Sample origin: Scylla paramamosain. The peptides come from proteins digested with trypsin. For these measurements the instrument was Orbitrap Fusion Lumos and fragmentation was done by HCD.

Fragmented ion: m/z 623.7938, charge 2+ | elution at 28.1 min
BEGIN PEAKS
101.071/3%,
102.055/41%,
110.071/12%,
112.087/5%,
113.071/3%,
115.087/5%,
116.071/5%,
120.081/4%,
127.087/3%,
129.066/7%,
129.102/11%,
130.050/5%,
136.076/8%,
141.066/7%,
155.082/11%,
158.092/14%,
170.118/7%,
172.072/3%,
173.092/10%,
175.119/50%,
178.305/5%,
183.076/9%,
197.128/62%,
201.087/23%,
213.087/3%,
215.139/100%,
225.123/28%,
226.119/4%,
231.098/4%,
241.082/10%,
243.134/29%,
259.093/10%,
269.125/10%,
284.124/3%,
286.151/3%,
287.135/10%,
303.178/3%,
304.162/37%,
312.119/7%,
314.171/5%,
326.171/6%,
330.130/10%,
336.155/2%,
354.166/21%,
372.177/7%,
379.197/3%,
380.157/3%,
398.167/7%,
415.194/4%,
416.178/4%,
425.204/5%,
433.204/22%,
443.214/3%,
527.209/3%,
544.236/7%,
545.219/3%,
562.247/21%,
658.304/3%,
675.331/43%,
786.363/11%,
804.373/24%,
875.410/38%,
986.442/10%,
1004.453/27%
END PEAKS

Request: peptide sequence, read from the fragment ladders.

Precursor: m/z 623.7938; charge: 2+; neutral mass: 1245.573 Da.

y-ion ladder, read starting at the C-terminus, from H2O plus a proton (19.018):
y1 175.119: +156.101 = R
y2 304.162: +129.043 = E
y3 433.204: +129.042 = E
y4 562.247: +129.043 = E
y5 675.331: +113.084 = L/I
y6 804.373: +129.042 = E
y7 875.410: +71.037 = A
y8 1004.453: +129.043 = E
Interval from the last y ion to the full peptide (MH+): 242.13 = perhaps E + L/I, or K + N (order unknown)

For the b series, read from the N-terminus and start from a proton (1.007):
b2 243.134: +242.127 = perhaps E + L/I, or K + N (order unknown)
b3 372.177: +129.043 = E
b4 443.214: +71.037 = A

Sequence with mass gaps: (242.127 Da)EAELEEER. I and L are not distinguished.

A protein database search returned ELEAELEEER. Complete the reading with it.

242.127: EL, 242.127 by calculation
The peptide's calculated mass is 1245.572 Da.

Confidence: confident, 99%
Marked peaks:
102.055 → a1+
112.087 → imm(R-NH3)
158.092 → y1-NH3+
173.092 → int. EA-CO
175.119 → y1+
183.076 → int. EA-H2O
201.087 → int. EA
215.139 → a2+
225.123 → b2-H2O+
231.098 → int. EE-CO
241.082 → int. EE-H2O
243.134 → b2+
259.093 → int. EE
286.151 → y2-H2O+
287.135 → y2-NH3+
304.162 → y2+
312.119 → int. EAE-H2O
314.171 → int. LEA
330.130 → int. EAE
354.166 → b3-H2O+
372.177 → b3+
415.194 → y3-H2O+
416.178 → y3-NH3+
425.204 → b4-H2O+
433.204 → y3+
443.214 → b4+
544.236 → y4-H2O+
545.219 → y4-NH3+
562.247 → y4+
658.304 → y5-NH3+
675.331 → y5+
786.363 → y6-H2O+
804.373 → y6+
875.410 → y7+
986.442 → y8-H2O+
1004.453 → y8+